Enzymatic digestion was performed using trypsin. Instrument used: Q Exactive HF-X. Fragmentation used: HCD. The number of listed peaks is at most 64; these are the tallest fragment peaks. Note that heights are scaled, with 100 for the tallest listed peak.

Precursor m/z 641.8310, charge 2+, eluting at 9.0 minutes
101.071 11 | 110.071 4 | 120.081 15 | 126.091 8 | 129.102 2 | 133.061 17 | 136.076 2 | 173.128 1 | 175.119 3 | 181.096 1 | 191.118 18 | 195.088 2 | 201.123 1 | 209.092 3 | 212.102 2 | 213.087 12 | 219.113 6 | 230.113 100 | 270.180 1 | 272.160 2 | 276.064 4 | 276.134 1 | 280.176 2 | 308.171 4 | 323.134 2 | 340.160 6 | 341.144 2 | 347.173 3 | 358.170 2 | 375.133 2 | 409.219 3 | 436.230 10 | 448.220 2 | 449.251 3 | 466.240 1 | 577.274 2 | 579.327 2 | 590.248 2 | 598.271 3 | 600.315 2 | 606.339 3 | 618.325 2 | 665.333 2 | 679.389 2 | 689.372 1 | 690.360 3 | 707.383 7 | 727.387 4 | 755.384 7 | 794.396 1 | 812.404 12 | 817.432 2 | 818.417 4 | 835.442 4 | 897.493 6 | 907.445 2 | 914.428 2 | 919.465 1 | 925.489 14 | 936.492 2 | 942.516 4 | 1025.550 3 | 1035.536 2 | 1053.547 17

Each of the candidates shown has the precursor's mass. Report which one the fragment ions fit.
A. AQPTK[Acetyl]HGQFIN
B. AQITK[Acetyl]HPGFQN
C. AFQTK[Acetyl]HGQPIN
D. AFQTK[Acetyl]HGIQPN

Option D. Matching the b and y ions to the spectrum gives 1 for A, 1 for B, 10 for C and 14 for D.

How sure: almost certain
Fragment matches: y1 +N at 133.061 | y2 +P at 230.113 | y3 +Q at 358.170 | y6 +HGI at 665.333 | y7 +K[Acetyl] at 835.442 | y8 +T at 936.492 | b2 +AF at 219.113 | b3 +Q at 347.173 | b4 +T at 448.220 | b5 +K[Acetyl] at 618.325 | b6 +H at 755.384 | b7 +G at 812.404 | b8 +I at 925.489 | b9 +Q at 1053.547 | y2-H2O at 212.102 | y2-NH3 at 213.087 | y3-H2O at 340.160 | y3-NH3 at 341.144 | y7-NH3 at 818.417 | y8-NH3 at 919.465 | b5-H2O at 600.315 | b7-H2O at 794.396 | b9-H2O at 1035.536 | a2 at 191.118 | a6 at 727.387 | a8 at 897.493 | a9 at 1025.550 | internal HG at 195.088 | internal TK[Acetyl] at 272.160 | internal FQ at 276.134 | internal K[Acetyl]H-CO at 280.176 | internal K[Acetyl]H at 308.171 | internal TK[Acetyl]H at 409.219 | internal HGIQ at 436.230 | internal TK[Acetyl]HG at 466.240 | Imm-Q at 101.071 | Imm-H at 110.071 | Imm-F at 120.081 | Imm-K(ac)-NH3 at 126.091